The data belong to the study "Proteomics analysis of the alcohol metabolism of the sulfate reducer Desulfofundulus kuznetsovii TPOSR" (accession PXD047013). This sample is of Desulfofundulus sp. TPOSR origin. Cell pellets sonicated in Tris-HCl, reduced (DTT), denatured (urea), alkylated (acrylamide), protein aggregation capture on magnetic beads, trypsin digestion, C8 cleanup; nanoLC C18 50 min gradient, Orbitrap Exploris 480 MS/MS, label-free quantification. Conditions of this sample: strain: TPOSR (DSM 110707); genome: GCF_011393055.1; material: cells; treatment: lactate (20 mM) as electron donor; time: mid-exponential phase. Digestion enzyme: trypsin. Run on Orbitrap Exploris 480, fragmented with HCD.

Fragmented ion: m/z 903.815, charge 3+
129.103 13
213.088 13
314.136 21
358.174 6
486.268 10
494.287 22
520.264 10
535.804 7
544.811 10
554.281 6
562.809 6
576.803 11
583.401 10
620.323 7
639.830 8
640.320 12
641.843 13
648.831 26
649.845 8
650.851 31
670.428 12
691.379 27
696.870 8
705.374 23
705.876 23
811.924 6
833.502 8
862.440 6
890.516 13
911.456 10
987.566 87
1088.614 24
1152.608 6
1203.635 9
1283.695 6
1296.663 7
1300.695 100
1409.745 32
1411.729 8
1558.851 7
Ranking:
1. KNDKPEAQQISGLPDTPGYSPVLVR, 0.99
Modifications: none | Chemical formula: C119H193N33O39 | Monoisotopic mass: 2708.4133 Da | Intensity explained: 85% | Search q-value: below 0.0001 | From protein: HD domain-containing protein (SAMN02745219_03559, A0A1M6MZ81) | Position in protein: 162-186 | Order not shown by the fragments: K1-D3, P5-Q8, G18-Y19, P21-R25
Assigned peaks:
129.103 13 n/a
213.088 13 internal PD
314.136 21 internal PDT
358.174 6 b3
486.268 10 b4
494.287 22 y9^2+
520.264 10 b9^2+
535.804 7 y10-18^2+
544.811 10 y10^2+
554.281 6 n/a
562.809 6 n/a
576.803 11 b10^2+
583.401 10 y5
620.323 7 b11^2+
639.830 8 b12-18^2+
640.320 12 b12-17^2+
641.843 13 y12-18^2+
648.831 26 b12^2+
649.845 8 n/a
650.851 31 y12^2+
670.428 12 y6
691.379 27 n/a
696.870 8 b13-17^2+
705.374 23 b13^2+
705.876 23 b13^2+ isotope
811.924 6 n/a
833.502 8 n/a
862.440 6 n/a
890.516 13 y8
911.456 10 b8
987.566 87 y9
1088.614 24 y10
1152.608 6 b10
1203.635 9 y11
1283.695 6 n/a
1296.663 7 b12
1300.695 100 y12
1409.745 32 b13
1411.729 8 n/a
1558.851 7 n/a